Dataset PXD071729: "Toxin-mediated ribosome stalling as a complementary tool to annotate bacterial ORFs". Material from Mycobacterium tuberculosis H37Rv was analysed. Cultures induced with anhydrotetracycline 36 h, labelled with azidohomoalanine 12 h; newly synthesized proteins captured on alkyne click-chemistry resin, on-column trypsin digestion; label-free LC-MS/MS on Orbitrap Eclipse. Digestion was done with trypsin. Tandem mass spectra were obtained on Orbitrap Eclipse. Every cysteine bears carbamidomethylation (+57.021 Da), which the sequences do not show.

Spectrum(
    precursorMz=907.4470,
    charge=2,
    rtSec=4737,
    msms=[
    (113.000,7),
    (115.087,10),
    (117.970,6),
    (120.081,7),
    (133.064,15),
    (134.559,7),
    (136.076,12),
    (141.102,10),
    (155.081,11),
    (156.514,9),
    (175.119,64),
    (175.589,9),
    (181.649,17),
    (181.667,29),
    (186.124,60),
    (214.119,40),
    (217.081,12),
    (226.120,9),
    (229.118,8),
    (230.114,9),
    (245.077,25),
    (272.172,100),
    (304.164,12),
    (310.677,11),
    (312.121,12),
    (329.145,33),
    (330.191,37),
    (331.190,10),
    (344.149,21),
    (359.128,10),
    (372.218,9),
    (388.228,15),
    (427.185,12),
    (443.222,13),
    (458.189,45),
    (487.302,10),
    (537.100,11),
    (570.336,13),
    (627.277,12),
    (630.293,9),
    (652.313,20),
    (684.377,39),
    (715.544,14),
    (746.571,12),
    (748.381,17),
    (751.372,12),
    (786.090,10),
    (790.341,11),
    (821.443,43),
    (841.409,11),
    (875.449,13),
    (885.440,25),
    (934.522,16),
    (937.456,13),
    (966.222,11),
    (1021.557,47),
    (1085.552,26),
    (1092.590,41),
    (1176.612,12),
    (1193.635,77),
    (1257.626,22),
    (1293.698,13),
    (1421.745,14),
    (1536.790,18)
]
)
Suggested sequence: NVDEVTASLHNM[Oxidation]VAAAR
Match probability: 99%
PTMs: oxidation on M12 | Formula: C74H124N24O27S | Calculated monoisotopic mass: 1812.8788 Da | Mass error: +0.3 ppm | Explained intensity: 53% | Bond coverage: 10 of 16 | Protein's organism: Mycobacterium tuberculosis
Peak assignments: 175.119 = y1 | 186.124 = a2 | 214.119 = b2 | 312.121 = b3-NH3 | 329.145 = b3 | 388.228 = y4 | 443.222 = y8 2+ | 458.189 = b4 | 487.302 = y5 | 570.336 = y6-CH4SO | 684.377 = y7-CH4SO | 748.381 = y7 | 821.443 = y8-CH4SO | 841.409 = y16-H2O 2+ | 875.449 = p-CH4SO 2+ | 885.440 = y8 | 934.522 = y9-CH4SO | 1021.557 = y10-CH4SO | 1085.552 = y10 | 1092.590 = y11-CH4SO | 1193.635 = y12-CH4SO | 1257.626 = y12 | 1421.745 = y14-CH4SO